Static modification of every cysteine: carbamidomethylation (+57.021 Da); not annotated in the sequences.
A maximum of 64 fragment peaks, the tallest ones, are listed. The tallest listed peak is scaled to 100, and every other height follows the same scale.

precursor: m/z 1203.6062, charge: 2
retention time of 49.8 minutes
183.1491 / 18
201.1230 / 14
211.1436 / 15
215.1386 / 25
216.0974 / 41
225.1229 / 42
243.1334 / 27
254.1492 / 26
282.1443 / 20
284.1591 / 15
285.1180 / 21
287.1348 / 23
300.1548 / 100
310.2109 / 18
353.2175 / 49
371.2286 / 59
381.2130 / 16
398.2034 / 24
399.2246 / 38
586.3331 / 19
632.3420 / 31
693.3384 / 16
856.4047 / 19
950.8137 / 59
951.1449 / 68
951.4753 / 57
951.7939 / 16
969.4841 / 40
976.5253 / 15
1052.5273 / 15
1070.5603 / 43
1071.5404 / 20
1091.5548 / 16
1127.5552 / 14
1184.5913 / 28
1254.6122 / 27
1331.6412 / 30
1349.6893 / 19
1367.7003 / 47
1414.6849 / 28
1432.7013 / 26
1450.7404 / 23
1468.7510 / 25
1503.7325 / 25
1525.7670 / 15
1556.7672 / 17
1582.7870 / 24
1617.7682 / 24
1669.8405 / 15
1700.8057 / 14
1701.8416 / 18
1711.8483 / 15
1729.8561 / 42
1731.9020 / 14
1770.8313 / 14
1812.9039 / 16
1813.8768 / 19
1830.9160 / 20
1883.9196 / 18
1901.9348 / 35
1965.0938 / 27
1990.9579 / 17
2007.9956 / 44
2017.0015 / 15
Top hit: ELGVPIVMHDYLTGGFTANTSLA (confidence 99%)
Mods: none
Molecular formula: C108H168N26O34S
Calculated mass: 2405.1937 Da
Precursor error: +1.7 ppm
Source protein: Ribulose bisphosphate carboxylase large chain (rbcL, Q3C1J4)
Assigned peaks:
183.1491 / 18 (internal-PI-CO)
201.1230 / 14 (internal-SL)
211.1436 / 15 (internal-PI)
215.1386 / 25 (a2)
216.0974 / 41 (internal-NT)
225.1229 / 42 (b2-H2O)
243.1334 / 27 (b2)
254.1492 / 26 (internal-GVP)
282.1443 / 20 (b3-H2O)
284.1591 / 15 (?)
285.1180 / 21 (?)
287.1348 / 23 (internal-TAN)
300.1548 / 100 (b3)
310.2109 / 18 (internal-VPI)
353.2175 / 49 (?)
371.2286 / 59 (a4)
381.2130 / 16 (b4-H2O)
398.2034 / 24 (?)
399.2246 / 38 (b4)
586.3331 / 19 (?)
632.3420 / 31 (?)
693.3384 / 16 (internal-PIVMHD)
856.4047 / 19 (?)
950.8137 / 59 (?)
951.1449 / 68 (?)
951.4753 / 57 (b18^2+)
951.7939 / 16 (?)
969.4841 / 40 (?)
976.5253 / 15 (b9)
1052.5273 / 15 (?)
1070.5603 / 43 (?)
1071.5404 / 20 (?)
1091.5548 / 16 (b10)
1127.5552 / 14 (?)
1184.5913 / 28 (?)
1254.6122 / 27 (b11)
1331.6412 / 30 (?)
1349.6893 / 19 (b12-H2O)
1367.7003 / 47 (b12)
1414.6849 / 28 (?)
1432.7013 / 26 (?)
1450.7404 / 23 (b13-H2O)
1468.7510 / 25 (b13)
1503.7325 / 25 (?)
1525.7670 / 15 (b14)
1556.7672 / 17 (?)
1582.7870 / 24 (b15)
1617.7682 / 24 (?)
1669.8405 / 15 (?)
1700.8057 / 14 (?)
1701.8416 / 18 (?)
1711.8483 / 15 (b16-H2O)
1729.8561 / 42 (b16)
1731.9020 / 14 (?)
1770.8313 / 14 (?)
1812.9039 / 16 (b17-H2O)
1813.8768 / 19 (?)
1830.9160 / 20 (b17)
1883.9196 / 18 (b18-H2O)
1901.9348 / 35 (b18)
1965.0938 / 27 (?)
1990.9579 / 17 (y19-NH3)
2007.9956 / 44 (y19)
2017.0015 / 15 (?)

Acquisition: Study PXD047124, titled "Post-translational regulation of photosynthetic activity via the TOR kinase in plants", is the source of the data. Species of origin: Nicotiana benthamiana. Cleavage enzyme: trypsin. Spectra were acquired by HCD fragmentation; the instrument was Q Exactive.